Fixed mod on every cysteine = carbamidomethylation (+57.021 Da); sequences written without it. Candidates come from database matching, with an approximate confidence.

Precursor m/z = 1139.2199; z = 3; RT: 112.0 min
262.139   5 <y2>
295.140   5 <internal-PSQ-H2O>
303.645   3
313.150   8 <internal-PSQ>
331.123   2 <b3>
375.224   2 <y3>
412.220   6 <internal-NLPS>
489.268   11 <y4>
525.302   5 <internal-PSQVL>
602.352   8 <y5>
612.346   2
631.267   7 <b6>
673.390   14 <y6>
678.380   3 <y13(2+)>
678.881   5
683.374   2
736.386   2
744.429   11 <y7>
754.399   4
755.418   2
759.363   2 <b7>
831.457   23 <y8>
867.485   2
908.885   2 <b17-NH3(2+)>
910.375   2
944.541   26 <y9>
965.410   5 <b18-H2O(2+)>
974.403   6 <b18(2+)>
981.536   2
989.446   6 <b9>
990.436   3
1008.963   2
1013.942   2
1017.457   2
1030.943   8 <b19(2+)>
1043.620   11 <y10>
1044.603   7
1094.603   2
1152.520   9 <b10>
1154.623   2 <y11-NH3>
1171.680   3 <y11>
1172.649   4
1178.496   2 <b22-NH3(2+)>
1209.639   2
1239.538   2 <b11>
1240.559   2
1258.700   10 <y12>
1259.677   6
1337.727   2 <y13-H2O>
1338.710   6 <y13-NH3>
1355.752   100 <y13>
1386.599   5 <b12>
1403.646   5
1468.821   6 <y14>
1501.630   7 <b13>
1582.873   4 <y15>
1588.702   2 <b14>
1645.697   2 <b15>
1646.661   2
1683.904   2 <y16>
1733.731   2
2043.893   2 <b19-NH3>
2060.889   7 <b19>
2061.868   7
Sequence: DNTKGDKTEYSFDSGSTNLPSQVLSAALNLDK [high, 99%]
Modifications: none; Error: -1.4 ppm; Bond coverage: 25 of 31; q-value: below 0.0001; Species: Streptococcus mutans; Precursor neutral mass: 3414.638 Da; Residues the ladder does not order: D1-T3, K4-D6, T8-E9, D31-K32

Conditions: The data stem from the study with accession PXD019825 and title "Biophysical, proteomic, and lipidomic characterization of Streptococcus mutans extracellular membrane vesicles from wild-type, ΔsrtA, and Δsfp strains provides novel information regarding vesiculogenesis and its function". Biological source: Streptococcus mutans serotype C. Conditions of this sample: material: cytoplasmic membrane; medium: Terleckyj defined medium; genotype: srtA deletion. Proteolysis was carried out with trypsin. Instrument of acquisition: Q Exactive HF.